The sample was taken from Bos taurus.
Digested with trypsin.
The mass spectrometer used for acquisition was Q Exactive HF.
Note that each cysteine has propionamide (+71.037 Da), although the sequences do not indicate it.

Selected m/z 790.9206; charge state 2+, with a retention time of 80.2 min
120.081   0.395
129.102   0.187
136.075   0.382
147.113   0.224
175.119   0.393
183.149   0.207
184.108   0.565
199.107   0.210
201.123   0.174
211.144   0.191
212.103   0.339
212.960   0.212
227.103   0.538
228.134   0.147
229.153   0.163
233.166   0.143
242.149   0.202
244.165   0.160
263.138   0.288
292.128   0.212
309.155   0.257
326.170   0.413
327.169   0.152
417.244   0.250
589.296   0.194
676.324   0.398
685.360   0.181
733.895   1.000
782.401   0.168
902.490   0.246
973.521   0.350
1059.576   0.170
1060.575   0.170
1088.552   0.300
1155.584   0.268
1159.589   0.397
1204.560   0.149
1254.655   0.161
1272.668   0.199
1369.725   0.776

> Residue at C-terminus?
Arginine, written R.

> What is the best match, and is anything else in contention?
NPPLADALLSGDLER
Est. probability: 0.99

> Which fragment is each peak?
175.119 -> y1; 183.149 -> int. PL-CO; 184.108 -> a2; 201.123 -> int. LS; 211.144 -> int. PL; 212.103 -> b2; 292.128 -> b3-NH3; 309.155 -> b3; 417.244 -> y3; 589.296 -> y5; 676.324 -> y6; 685.360 -> y13(2+); 733.895 -> y14(2+); 782.401 -> p-NH3(2+); 902.490 -> y8; 973.521 -> y9; 1088.552 -> y10; 1159.589 -> y11; 1254.655 -> y12-H2O; 1272.668 -> y12; 1369.725 -> y13